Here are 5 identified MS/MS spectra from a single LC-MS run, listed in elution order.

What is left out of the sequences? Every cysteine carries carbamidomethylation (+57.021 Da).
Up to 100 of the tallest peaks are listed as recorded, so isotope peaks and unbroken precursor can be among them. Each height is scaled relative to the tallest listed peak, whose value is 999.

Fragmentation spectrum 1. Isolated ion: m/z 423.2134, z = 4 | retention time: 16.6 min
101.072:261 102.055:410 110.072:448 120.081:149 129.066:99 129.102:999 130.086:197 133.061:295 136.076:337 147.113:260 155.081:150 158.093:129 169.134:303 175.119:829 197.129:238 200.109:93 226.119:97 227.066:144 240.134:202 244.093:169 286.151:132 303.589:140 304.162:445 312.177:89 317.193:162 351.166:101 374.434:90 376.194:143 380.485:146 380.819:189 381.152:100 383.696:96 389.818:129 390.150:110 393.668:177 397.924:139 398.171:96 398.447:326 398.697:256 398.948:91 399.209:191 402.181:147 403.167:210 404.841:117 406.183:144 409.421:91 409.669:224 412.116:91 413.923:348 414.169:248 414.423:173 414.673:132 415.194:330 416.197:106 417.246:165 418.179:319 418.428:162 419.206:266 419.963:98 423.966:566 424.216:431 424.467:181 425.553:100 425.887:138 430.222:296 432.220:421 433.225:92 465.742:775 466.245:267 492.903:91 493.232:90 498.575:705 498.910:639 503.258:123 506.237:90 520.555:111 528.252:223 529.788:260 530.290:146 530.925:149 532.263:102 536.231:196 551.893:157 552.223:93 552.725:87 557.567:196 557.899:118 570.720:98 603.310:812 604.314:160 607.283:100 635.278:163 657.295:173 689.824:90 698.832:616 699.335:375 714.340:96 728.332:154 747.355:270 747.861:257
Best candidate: VPPGERPTQAEESHR [99%]
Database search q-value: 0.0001; Protein match: Microtubule organization protein AKNA (Akna, Q80VW7); Protein positions: 796-810; Residues the ladder does not order: G4-Q9
Assignments:
imm. Q: 101.072
imm. E: 102.055
imm. H: 110.072
y1-NH3: 158.093
a2: 169.134
y1: 175.119
b2: 197.129
y3(2+): 200.109
y2: 312.177
y14(4+): 398.447
y14(4+) M+1: 398.697
y14(4+) M+2: 398.948
y3: 399.209
y13(3+): 498.575
y13(3+) M+1: 498.910
y4: 528.252
y14(3+): 530.925
y5: 657.295
y12(2+): 698.832
y12(2+) M+1: 699.335
y6: 728.332
y13(2+): 747.355
y13(2+) M+1: 747.861

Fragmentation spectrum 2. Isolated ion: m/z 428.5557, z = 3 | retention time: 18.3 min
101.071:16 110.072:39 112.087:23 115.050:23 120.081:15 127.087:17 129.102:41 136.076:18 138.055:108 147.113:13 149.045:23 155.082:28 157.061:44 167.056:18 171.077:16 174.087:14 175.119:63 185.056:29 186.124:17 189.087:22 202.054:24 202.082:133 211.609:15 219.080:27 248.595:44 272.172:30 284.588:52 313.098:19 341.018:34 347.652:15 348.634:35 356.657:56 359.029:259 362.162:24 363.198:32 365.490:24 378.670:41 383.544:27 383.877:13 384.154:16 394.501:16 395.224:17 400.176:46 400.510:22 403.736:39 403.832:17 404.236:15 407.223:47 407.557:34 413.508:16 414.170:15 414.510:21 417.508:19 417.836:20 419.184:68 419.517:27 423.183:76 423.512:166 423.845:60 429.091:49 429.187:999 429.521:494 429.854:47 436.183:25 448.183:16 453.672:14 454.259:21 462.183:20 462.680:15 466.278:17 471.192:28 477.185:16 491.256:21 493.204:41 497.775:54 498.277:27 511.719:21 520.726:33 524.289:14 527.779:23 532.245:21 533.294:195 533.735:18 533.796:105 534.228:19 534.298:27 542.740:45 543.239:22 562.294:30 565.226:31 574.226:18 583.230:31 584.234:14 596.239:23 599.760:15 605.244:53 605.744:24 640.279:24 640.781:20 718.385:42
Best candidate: AM(+15.99)ASTPPRPPSR [90%]
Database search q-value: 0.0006; Protein match: Dual E2 ubiquitin-conjugating enzyme/E3 ubiquitin-protein ligase BIRC6 (Birc6, O88738); Protein positions: 3950-3961; Residues the ladder does not order: A1-M2, P6-S11
Assignments:
imm. R-NH3: 112.087
b2-CH4SO: 155.082
y1: 175.119
b2: 219.080
y7-NH3(2+): 395.224
y7(2+): 403.736
y7(2+) M+1: 404.236
precursor-CH4SO(3+): 407.223
precursor-CH4SO(3+) M+1: 407.557
y8(2+): 454.259
y9(2+): 497.775
y9(2+) M+1: 498.277
y10-H2O(2+): 524.289
y10(2+): 533.294
y10(2+) M+1: 533.796
y10(2+) M+2: 534.298

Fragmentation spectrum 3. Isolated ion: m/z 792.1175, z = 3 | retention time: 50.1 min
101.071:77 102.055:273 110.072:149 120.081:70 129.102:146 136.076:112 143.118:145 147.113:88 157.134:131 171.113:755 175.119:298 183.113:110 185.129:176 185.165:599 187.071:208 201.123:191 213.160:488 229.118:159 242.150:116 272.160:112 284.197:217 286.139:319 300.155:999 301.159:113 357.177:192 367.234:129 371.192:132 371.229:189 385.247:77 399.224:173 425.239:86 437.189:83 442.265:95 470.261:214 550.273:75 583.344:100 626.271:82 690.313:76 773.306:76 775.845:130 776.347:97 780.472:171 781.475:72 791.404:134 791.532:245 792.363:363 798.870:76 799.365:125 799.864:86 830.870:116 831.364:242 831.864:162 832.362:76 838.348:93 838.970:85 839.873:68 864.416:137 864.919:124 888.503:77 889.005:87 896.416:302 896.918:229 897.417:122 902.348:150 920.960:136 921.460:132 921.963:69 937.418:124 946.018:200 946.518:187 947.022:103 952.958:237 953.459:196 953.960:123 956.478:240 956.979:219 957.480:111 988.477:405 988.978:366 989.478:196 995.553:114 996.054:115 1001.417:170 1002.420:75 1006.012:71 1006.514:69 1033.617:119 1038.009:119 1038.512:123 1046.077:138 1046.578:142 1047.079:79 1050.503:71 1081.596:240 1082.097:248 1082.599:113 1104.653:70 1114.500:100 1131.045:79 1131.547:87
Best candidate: VLATVDVNLAHHAGPVPAQVPLR [99%]
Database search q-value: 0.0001; Protein match: EH domain-binding protein 1-like protein 1 (Ehbp1l1, Q99MS7); Protein positions: 112-134; Residues the ladder does not order: V1-L2, V5-D6, N8-H12, G14-V16, P17-Q19, P21-L22
Assignments:
imm. Q: 101.071
imm. H: 110.072
y1: 175.119
a2: 185.165
b2: 213.160
int. ATV: 272.160
b3: 284.197
b4-H2O: 367.234
b4: 385.247
y7: 780.472
y7 M+1: 781.475
y16(2+): 838.970
y17(2+): 888.503
y17(2+) M+1: 889.005
b19(2+): 946.018
b19(2+) M+1: 946.518
b19(2+) M+2: 947.022
b20(2+): 995.553
b20(2+) M+1: 996.054
y10: 1033.617
y20(2+): 1046.077
y20(2+) M+1: 1046.578
y20(2+) M+2: 1047.079
y21(2+): 1081.596
y21(2+) M+1: 1082.097
y21(2+) M+2: 1082.599
y11: 1104.653
Probable second peptide in the scan: LGEVALLQGNHQIVEM(+15.99)CYQR (3+, m/z 792.06): b2 171.113, b3 300.155, b4 399.224, b5 470.261, b6 583.344, y4 626.271, y5 773.306, y6 902.348, y7 1001.417, y8 1114.500

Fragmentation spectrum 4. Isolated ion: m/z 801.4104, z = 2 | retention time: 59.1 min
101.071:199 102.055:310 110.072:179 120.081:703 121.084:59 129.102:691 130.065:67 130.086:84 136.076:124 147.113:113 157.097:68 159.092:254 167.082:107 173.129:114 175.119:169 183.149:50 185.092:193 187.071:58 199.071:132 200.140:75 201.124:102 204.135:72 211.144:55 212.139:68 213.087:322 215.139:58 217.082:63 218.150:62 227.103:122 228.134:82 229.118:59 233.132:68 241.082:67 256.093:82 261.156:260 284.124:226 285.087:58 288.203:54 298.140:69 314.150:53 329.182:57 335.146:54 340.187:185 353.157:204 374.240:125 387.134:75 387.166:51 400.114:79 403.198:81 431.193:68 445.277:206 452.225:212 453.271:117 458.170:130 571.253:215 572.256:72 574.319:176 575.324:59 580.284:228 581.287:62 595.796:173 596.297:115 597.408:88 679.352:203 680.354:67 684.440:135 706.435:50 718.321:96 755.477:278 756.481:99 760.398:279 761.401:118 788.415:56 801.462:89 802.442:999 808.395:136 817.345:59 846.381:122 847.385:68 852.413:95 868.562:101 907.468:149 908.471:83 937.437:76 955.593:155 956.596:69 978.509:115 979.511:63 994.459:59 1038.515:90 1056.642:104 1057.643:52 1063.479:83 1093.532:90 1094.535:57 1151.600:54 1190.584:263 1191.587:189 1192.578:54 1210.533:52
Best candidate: WDDETSIASPVILR [90%]
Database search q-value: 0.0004; Protein match: 1-phosphatidylinositol 4,5-bisphosphate phosphodiesterase beta-2 (Plcb2, A3KGF7); Protein positions: 26-39; Residues the ladder does not order: W1-E4, P10-I12
Assignments:
imm. E: 102.055
imm. W: 159.092
y1: 175.119
y2: 288.203
y5: 597.408
y6: 684.440
y7: 755.477
y7 M+1: 756.481
y8: 868.562
y9: 955.593
y9 M+1: 956.596
y10: 1056.642
y10 M+1: 1057.643
Probable second peptide in the scan: SQHVQVEEGSEPDAFWEALGGK (3+, m/z 800.71): y1 147.113, y2 204.135, y3 261.156, b3 353.157, y4 374.240, y5 445.277, b4 452.225, y6 574.319, b5 580.284, b6 679.352, y7 760.398, b7 808.395, y8 907.468, b8 937.437, y9 978.509, b9 994.459, y10 1093.532, y11 1190.584, b11 1210.533

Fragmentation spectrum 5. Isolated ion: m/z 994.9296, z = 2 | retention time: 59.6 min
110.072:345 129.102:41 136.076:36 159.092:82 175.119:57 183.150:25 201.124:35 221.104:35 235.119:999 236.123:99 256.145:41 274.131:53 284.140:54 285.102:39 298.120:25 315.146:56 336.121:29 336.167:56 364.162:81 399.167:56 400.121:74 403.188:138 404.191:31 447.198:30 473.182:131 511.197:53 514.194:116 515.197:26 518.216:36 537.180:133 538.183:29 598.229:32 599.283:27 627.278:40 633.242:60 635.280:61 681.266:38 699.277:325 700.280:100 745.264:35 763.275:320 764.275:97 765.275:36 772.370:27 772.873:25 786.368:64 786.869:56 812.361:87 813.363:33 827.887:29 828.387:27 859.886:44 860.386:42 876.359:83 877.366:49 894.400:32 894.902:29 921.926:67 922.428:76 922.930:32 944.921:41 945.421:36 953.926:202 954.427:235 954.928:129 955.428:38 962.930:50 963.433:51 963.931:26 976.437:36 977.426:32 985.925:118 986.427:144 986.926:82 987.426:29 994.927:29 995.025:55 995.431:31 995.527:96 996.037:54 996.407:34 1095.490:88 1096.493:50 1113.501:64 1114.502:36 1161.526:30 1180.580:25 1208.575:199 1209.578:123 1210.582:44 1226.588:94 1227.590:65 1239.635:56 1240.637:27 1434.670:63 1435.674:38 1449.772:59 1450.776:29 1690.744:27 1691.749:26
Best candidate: HPWDDISYVLPEHM(+15.99)SM(+15.99) [99%]
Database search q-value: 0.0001; Protein match: ATP-citrate synthase (Acly, Q91V92); Protein positions: 1076-1091; Residues the ladder does not order: H1-P2, W3-V9, P11-E12, M14-M16
Assignments:
imm. H: 110.072
imm. Y: 136.076
imm. W: 159.092
int. IS: 201.124
b2: 235.119
b2 M+1: 236.123
int. PW-CO: 256.145
int. PW: 284.140
int. HM(+15.99): 285.102
y3-CH4SO: 336.121
int. PEH: 364.162
int. PWD: 399.167
y3: 400.121
b3-H2O: 403.188
b3-H2O M+1: 404.191
y4-CH4SO: 473.182
int. PEHM(+15.99): 511.197
int. PWDD: 514.194
int. PWDD M+1: 515.197
b4-H2O: 518.216
y4: 537.180
y4 M+1: 538.183
int. PEHM(+15.99)S: 598.229
int. PWDDI: 627.278
b5-H2O: 633.242
y6-CH4SO: 699.277
y6-CH4SO M+1: 700.280
y6-H2O: 745.264
y6: 763.275
y6 M+1: 764.275
y6 M+2: 765.275
b13-H2O(2+): 786.368
b13-H2O(2+) M+1: 786.869
y7-CH4SO: 812.361
y7-CH4SO M+1: 813.363
b14-H2O(2+): 859.886
b14-H2O(2+) M+1: 860.386
y7: 876.359
y7 M+1: 877.366
precursor-CH4SO(2+): 962.930
precursor-CH4SO(2+) M+1: 963.433
precursor-CH4SO(2+) M+2: 963.931
precursor-H2O(2+): 985.925
precursor-H2O(2+) M+1: 986.427
precursor-H2O(2+) M+2: 986.926
precursor-H2O(2+) M+3: 987.426
precursor(2+): 994.927
precursor(2+) M+1: 995.431
b9-H2O: 1095.490
b9-H2O M+1: 1096.493
b9: 1113.501
b9 M+1: 1114.502
y10-CH4SO: 1161.526
b10-H2O: 1208.575
b10-H2O M+1: 1209.578
b10-H2O M+2: 1210.582
b10: 1226.588
b10 M+1: 1227.590
b12-H2O: 1434.670
b12-H2O M+1: 1435.674
y14-CH4SO: 1690.744
y14-CH4SO M+1: 1691.749

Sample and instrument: Derived from Mus musculus. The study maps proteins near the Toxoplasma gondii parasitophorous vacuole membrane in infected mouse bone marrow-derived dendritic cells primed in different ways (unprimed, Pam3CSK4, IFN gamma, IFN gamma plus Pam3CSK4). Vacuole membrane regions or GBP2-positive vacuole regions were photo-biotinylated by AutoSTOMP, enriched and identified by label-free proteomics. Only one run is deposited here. Experimental condition: strain: T. gondii ME49 expressing GFP and luciferase; material: bone marrow-derived dendritic cells; treatment: Toxoplasma gondii infection; time: 2 h post-infection. The sample was digested using trypsin. Fragmentation was carried out by HCD, with Q Exactive HF as the instrument.